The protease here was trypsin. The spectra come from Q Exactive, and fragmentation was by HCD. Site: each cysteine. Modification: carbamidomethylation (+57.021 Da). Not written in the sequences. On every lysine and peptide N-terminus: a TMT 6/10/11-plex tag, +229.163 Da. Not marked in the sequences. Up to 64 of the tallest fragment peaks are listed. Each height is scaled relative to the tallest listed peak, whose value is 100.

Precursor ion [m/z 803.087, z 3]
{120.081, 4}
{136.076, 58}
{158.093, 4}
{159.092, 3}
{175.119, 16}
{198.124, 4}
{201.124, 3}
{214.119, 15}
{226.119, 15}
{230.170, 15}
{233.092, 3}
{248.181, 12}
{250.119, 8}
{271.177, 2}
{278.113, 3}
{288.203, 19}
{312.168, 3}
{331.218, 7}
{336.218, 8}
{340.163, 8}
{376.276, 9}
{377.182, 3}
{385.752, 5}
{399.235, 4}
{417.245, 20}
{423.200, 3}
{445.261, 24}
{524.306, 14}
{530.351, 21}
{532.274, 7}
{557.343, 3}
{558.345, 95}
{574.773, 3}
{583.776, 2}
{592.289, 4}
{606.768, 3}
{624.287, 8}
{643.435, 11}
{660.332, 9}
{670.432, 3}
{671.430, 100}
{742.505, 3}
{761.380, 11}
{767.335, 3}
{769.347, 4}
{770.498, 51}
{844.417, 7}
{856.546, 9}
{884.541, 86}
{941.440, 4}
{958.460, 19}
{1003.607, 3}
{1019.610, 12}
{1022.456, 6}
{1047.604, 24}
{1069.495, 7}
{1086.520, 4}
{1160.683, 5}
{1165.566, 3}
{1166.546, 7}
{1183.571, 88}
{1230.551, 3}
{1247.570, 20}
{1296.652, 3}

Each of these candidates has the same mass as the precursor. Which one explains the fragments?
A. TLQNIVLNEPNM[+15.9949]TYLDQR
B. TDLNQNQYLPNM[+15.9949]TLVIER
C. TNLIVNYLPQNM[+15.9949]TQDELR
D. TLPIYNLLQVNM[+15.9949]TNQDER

Result: C, TNLIVNYLPQNM[+15.9949]TQDELR.

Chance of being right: 99%
Explained peaks: 175.119 is y1; 288.203 is y2; 417.245 is y3; 532.274 is y4; 660.332 is y5; 761.380 is y6; 1022.456 is y8; 1247.570 is y10; 624.287 is y10²⁺; 331.218 is b1; 445.261 is b2; 558.345 is b3; 671.430 is b4; 770.498 is b5; 884.541 is b6; 1047.604 is b7; 1160.683 is b8; 158.093 is y1-NH3; 271.177 is y2-NH3; 399.235 is y3-H2O; 844.417 is y7-CH4SO; 958.460 is y8-CH4SO; 1086.520 is y9-CH4SO; 1183.571 is y10-CH4SO; 1230.551 is y10-NH3; 592.289 is y10-CH4SO²⁺; 1296.652 is y11-CH4SO; 530.351 is a3; 643.435 is a4; 742.505 is a5; 856.546 is a6; 1019.610 is a7; 198.124 is PQ-CO internal; 214.119 is VN internal; 226.119 is PQ internal; 250.119 is NY-CO internal; 278.113 is NY internal; 340.163 is PQN internal; 377.182 is VNY internal; 136.076 is imm. Y; 230.170 is cleaved tag